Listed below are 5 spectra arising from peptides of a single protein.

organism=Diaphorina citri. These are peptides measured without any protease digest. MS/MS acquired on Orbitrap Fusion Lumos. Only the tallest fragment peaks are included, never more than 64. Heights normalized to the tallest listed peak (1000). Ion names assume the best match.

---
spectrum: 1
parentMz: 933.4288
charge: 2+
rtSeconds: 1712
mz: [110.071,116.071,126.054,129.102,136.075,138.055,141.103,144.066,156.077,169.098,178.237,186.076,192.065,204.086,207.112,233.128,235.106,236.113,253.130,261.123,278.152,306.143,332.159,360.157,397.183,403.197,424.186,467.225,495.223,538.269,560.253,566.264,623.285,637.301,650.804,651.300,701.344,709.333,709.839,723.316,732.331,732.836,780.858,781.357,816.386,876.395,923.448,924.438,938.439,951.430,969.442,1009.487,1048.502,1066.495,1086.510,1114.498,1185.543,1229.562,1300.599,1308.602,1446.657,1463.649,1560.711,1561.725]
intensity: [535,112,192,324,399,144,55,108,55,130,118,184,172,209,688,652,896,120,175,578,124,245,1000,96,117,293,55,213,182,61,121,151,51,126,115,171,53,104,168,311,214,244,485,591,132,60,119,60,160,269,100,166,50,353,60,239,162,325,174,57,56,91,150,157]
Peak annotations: 116.071 is y1, 253.130 is y2, 397.183 is y4, 560.253 is y5, 723.316 is y6, 938.439 is y8, 1009.487 is y9, 1066.495 is y10, 1229.562 is y11, 1300.599 is y12, 650.804 is y12(2+), 1463.649 is y13, 732.331 is y13(2+), 1560.711 is y14, 780.858 is y14(2+), 816.386 is y15(2+), 235.106 is b2, 306.143 is b3, 403.197 is b4, 566.264 is b5, 637.301 is b6, 1048.502 is y10-18, 1446.657 is y13-17, 207.112 is a2, 278.152 is a3, 538.269 is a5, 924.438 is prec-18(2+), 141.103 is int. AP-28, 169.098 is int. AP, 233.128 is int. PY-28, 261.123 is int. PY, 332.159 is int. YAP, 495.223 is int. YAPY, 623.285 is int. PYAYGA, 110.071 is immonium H, 136.075 is immonium Y, 651.300 is y12(2+) 13C, 732.836 is y13(2+) 13C, 781.357 is y14(2+) 13C, 1561.725 is y14 13C
Match: AYAPYAYGASKYYGSHP (99%)

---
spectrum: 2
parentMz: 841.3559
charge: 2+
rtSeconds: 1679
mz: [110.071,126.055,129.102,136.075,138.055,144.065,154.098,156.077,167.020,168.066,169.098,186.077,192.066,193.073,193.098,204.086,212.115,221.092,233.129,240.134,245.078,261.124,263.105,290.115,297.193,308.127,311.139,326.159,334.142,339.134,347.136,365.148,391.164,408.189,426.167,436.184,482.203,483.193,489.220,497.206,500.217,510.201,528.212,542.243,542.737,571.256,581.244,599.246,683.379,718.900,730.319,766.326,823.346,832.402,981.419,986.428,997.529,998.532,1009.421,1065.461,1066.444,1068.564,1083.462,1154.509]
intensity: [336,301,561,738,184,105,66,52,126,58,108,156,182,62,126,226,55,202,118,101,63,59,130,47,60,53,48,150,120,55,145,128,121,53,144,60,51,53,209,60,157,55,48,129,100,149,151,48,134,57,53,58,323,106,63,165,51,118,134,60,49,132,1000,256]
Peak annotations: 212.115 is y2, 326.159 is y4, 489.220 is y5, 766.326 is y8, 823.346 is y9, 986.428 is y10, 1083.462 is y11, 542.243 is y11(2+), 1154.509 is y12, 308.127 is b3, 365.148 is b4, 528.212 is b5, 599.246 is b6, 290.115 is b3-18, 347.136 is b4-18, 510.201 is b5-18, 581.244 is b6-18, 500.217 is a5, 571.256 is a6, 169.098 is int. AP, 193.098 is int. GY-28, 221.092 is int. GY, 233.129 is int. PY-28, 261.124 is int. PY, 110.071 is immonium H, 136.075 is immonium Y
Match: SGYGYAPYGGGYYGGHG-[-0.9840] (99%)

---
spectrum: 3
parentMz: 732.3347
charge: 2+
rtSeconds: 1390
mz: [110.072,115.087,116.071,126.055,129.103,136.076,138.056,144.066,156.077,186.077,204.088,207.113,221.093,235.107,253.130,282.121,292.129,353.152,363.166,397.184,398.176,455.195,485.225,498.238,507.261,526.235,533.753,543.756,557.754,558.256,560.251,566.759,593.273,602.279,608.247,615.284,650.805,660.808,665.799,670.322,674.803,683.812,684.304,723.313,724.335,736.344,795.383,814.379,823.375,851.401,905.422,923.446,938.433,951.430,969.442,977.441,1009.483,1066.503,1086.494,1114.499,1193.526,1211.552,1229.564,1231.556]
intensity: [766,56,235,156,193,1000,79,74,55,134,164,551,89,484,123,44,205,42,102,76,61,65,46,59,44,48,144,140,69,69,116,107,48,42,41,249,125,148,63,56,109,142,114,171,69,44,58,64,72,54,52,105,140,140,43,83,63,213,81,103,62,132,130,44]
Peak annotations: 116.071 is y1, 253.130 is y2, 397.184 is y4, 560.251 is y5, 723.313 is y6, 851.401 is y7, 938.433 is y8, 1009.483 is y9, 1066.503 is y10, 533.753 is y10(2+), 1229.564 is y11, 615.284 is y11(2+), 650.805 is y12(2+), 235.107 is b2, 398.176 is b3, 455.195 is b4, 526.235 is b5, 1211.552 is b11, 674.803 is b12(2+), 353.152 is y6-18(2+), 724.335 is b7-17, 1193.526 is b11-18, 665.799 is b12-18(2+), 207.113 is a2, 498.238 is a5, 221.093 is int. YG, 282.121 is int. GSH, 292.129 is int. AYG, 363.166 is int. AYGA, 110.072 is immonium H, 136.076 is immonium Y
Match: YAYGASKYYGSHP (99%)

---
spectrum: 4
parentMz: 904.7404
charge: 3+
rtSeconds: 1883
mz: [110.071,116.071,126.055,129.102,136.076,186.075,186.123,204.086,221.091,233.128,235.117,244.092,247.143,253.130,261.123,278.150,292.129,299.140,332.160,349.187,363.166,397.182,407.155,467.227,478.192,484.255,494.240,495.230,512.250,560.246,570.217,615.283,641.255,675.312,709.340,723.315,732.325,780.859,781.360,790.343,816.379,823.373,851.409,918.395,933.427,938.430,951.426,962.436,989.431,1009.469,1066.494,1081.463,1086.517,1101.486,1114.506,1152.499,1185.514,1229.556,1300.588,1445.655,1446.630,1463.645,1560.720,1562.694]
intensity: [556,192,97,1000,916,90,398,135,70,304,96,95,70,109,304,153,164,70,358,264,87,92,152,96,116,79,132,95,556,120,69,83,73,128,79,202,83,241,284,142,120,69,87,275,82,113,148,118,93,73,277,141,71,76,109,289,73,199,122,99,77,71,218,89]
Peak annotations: 116.071 is y1, 253.130 is y2, 397.182 is y4, 560.246 is y5, 723.315 is y6, 851.409 is y7, 938.430 is y8, 1009.469 is y9, 1066.494 is y10, 1229.556 is y11, 615.283 is y11(2+), 1300.588 is y12, 1463.645 is y13, 732.325 is y13(2+), 1560.720 is y14, 780.859 is y14(2+), 816.379 is y15(2+), 933.427 is y17(2+), 221.091 is b2, 349.187 is b3, 512.250 is b4, 675.312 is b5, 790.343 is b6, 918.395 is b8, 1081.463 is b9, 1152.499 is b10, 235.117 is y2-18, 1445.655 is y13-18, 1446.630 is y13-17, 332.160 is b3-17, 494.240 is b4-18, 484.255 is a4, 186.123 is int. GK, 233.128 is int. PY-28, 244.092 is int. DGA, 261.123 is int. PY, 292.129 is int. GAY, 363.166 is int. GAYA, 407.155 is int. YDGA, 110.071 is immonium H, 136.076 is immonium Y, 781.360 is y14(2+) 13C
Match: YGKYYDGAYAPYAYGASKYYGSHP (99%)

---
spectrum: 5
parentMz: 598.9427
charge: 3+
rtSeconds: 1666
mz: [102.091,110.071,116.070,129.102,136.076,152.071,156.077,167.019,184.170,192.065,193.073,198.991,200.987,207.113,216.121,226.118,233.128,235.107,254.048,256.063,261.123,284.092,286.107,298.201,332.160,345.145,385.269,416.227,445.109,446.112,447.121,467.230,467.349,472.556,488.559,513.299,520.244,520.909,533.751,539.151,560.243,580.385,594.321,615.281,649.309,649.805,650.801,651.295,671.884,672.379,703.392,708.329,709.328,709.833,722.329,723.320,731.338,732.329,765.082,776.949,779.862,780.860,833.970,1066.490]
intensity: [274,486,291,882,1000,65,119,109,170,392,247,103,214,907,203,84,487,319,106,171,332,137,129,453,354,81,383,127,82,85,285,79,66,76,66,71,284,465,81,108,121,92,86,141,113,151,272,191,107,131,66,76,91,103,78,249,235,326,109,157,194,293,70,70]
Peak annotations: 116.070 is y1, 560.243 is y5, 723.320 is y6, 1066.490 is y10, 533.751 is y10(2+), 615.281 is y11(2+), 650.801 is y12(2+), 732.329 is y13(2+), 488.559 is y13(3+), 780.860 is y14(2+), 520.909 is y14(3+), 235.107 is b2, 332.160 is b3, 207.113 is a2, 110.071 is immonium H, 136.076 is immonium Y
Match: YAPYAYGASKYYGSHP (99%)

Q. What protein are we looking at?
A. Cuticle protein 12.5-like isoform X1 (LOC103514025, A0A1S3D9B9).

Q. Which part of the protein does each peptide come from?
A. SGYGYAPYGGGYYGGHG (19-35), YGKYYDGAYAPYAYGASKYYGSHP (174-197), AYAPYAYGASKYYGSHP (181-197), YAPYAYGASKYYGSHP (182-197), YAYGASKYYGSHP (185-197).

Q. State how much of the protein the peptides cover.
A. 21% (41 of 197 residues).